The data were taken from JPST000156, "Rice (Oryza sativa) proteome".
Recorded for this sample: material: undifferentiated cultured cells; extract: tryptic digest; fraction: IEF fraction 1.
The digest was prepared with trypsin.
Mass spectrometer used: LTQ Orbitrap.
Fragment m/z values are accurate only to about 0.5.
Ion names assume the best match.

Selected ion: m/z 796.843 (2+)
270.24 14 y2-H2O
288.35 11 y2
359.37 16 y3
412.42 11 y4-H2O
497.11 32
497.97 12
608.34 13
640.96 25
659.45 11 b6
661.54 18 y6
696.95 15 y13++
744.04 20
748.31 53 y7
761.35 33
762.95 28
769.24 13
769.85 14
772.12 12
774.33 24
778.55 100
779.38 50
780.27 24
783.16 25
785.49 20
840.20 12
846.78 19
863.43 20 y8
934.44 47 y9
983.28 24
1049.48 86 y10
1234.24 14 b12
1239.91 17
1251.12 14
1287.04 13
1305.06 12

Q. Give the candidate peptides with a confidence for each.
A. EADDLDADSC[+57.0215]AAALR
Certainty: almost certain, 99%